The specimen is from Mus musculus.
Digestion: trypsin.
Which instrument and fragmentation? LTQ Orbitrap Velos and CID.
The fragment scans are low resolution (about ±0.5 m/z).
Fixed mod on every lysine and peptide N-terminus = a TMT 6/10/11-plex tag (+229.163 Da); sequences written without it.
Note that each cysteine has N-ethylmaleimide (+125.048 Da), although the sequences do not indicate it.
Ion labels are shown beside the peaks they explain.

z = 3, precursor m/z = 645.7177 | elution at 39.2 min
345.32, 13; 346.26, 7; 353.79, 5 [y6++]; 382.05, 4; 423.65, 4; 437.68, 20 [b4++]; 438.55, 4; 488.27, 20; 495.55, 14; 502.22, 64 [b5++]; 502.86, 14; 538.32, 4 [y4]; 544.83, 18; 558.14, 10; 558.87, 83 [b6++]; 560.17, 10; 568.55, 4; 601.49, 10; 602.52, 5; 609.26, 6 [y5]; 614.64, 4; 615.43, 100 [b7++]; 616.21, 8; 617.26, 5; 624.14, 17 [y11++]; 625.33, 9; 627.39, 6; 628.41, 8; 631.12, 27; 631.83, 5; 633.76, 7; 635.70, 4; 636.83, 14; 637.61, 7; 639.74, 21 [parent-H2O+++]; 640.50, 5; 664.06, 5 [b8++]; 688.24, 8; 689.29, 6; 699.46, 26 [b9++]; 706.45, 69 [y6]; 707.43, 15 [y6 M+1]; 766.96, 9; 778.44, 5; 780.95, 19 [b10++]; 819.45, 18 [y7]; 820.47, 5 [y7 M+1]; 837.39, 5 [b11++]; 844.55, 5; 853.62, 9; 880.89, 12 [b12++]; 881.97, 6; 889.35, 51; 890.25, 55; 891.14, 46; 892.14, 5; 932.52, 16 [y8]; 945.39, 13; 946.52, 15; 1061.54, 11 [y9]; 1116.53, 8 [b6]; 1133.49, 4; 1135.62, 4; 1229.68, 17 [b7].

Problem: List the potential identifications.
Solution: {"KTGEEILPAYLSR": "confident, 99%"}

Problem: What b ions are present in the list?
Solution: b4, b5, b6, b7, b8, b9, b10, b11 and b12.

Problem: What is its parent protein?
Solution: Ral GTPase-activating protein subunit beta (Ralgapb, E9Q0J2), residues 540 to 552.

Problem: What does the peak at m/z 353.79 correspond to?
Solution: At m/z 353.79: y6++, corresponding to the last 6 residues (PAYLSR), charge 2+.

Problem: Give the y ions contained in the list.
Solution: y4, y5, y6, y7, y8, y9 and y11.